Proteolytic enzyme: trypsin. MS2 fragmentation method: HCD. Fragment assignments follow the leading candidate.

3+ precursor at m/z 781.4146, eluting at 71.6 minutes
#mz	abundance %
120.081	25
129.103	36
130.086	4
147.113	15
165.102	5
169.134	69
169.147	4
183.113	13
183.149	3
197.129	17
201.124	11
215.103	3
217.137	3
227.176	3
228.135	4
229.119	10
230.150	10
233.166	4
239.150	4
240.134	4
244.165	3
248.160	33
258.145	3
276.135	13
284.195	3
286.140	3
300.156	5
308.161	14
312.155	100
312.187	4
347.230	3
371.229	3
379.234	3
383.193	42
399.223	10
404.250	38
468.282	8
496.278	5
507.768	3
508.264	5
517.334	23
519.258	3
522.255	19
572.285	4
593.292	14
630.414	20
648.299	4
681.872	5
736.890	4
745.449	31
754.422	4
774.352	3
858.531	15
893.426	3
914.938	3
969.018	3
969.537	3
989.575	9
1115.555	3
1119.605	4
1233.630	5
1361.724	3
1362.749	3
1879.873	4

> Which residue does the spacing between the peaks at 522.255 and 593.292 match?
The residue mass of alanine (A) is 71.037, which matches the gap of 71.037.

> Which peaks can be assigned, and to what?
imm(F) at 120.08, y1-H2O at 129.10, y1-NH3 at 130.09, y1 at 147.11, VP-CO internal at 169.13, a2 at 183.11, VP internal at 197.13, VT internal at 201.12, VD internal at 215.10, II internal at 227.18, ID internal at 229.12, y2-H2O at 230.15, GVT-H2O internal at 240.13, y2 at 248.16, GVT internal at 258.15, FQ internal at 276.14, IIG internal at 284.20, VDA internal at 286.14, DAI internal at 300.16, b3 at 308.16, PVD internal at 312.16, y3 at 347.23, IGVT internal at 371.23, PVDA internal at 383.19, VDAI internal at 399.22, y4 at 404.25, PVDAI internal at 496.28, y5 at 517.33, FQKD internal at 519.26, b5 at 522.26, b6 at 593.29, y6 at 630.41, y13-NH3 2+ at 736.89, y7 at 745.45, y8 at 858.53, y9 at 989.58, y11 at 1233.63, y12 at 1361.72

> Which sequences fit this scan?
1. [Gln->pyro-Glu]-QVPVDAIFQKDEMIDIIGVTK: 99%

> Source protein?
Large ribosomal subunit protein uL3y (ARP2, P22738), residues 205 to 225; it is shared, with other genes numbering 5.

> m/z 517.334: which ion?
The peak at m/z 517.334 comes from y5, that is, the last 5 residues (IGVTK), charge 1+.